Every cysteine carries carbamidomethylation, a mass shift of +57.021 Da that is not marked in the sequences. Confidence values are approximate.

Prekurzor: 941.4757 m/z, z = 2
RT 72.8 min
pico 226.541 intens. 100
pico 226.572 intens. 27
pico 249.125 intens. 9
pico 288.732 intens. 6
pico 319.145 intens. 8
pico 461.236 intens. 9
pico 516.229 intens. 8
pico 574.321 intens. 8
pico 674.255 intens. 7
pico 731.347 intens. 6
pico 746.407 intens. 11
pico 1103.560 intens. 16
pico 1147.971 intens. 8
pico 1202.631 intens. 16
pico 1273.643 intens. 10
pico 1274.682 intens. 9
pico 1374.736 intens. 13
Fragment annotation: 461.236: y4; 574.321: y5; 746.407: y7; 1103.560: y10; 1202.631: y11; 249.125: b2
Best candidate: FTSTATAVEDITALQEGK
Confidence: probable, 90%
Close rivals: nothing close
PTMs: none; Theoretical neutral mass: 1880.9367 Da; Precursor mass error: +0.1 ppm; Share of listed intensity explained: 25%; Cleavages seen: 6 of 17; Protein: Nucleolar protein 58 (FOMPIDRAFT_1159146, S8FXZ5)

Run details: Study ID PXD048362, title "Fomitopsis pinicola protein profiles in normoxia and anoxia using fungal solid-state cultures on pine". Taxon: Fomitopsis pinicola. The digest was prepared with trypsin. The spectra were recorded on Orbitrap Exploris 480.